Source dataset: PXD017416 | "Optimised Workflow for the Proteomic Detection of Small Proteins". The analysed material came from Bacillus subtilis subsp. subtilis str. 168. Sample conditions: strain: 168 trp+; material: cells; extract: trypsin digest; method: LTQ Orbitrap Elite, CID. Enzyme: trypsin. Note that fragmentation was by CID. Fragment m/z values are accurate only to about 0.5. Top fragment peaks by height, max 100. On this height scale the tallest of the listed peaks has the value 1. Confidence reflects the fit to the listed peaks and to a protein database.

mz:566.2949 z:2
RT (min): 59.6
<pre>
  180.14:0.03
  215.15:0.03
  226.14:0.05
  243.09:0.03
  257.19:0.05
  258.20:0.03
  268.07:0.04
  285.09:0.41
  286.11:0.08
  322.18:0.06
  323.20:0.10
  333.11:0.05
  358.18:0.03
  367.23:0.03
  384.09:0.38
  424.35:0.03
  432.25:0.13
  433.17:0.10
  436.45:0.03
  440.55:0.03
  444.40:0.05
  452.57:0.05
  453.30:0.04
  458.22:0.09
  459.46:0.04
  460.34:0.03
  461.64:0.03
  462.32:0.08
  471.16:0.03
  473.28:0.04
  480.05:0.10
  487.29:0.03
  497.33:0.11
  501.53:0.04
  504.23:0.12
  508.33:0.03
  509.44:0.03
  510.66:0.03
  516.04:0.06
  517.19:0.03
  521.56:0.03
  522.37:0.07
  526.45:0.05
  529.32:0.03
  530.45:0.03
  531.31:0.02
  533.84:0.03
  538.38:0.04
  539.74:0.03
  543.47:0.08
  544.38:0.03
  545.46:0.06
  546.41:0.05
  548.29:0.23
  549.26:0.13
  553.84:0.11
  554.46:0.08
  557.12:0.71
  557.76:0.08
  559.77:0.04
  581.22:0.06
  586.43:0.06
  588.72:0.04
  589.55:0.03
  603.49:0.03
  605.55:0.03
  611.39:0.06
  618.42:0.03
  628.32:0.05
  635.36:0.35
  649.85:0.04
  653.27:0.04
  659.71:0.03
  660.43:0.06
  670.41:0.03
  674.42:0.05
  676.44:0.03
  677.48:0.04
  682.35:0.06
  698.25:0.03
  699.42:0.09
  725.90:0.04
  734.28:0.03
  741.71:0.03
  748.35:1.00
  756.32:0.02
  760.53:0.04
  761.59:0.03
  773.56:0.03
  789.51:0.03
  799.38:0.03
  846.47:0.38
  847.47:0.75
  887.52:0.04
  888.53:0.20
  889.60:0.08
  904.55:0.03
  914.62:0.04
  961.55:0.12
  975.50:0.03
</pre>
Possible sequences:
#1 NGLVIMANDGK, very strong
Modifications: none
Formula: C47H82N14O16S
Theoretical neutral mass: 1130.5754 Da
Mass error: -0.1 ppm
Explained intensity: 49%
Bonds covered: 5 of 10
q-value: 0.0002
Source protein: Petrobactin-binding protein YclQ (yclQ, P94421)
Protein's organism: Bacillus subtilis
Ion assignments: y4+ at 433.17, y5+ at 504.23, y6+ at 635.36, y7+ at 748.35, y8+ at 847.47, b3+ at 285.09, b4+ at 384.09, b5+ at 497.33, b6+ at 628.32, b7+ at 699.42, b3-NH3+ at 268.07, b4-NH3+ at 367.23, b6-NH3+ at 611.39, b7-NH3+ at 682.35, a3+ at 257.19, precursor-H2O++ at 557.12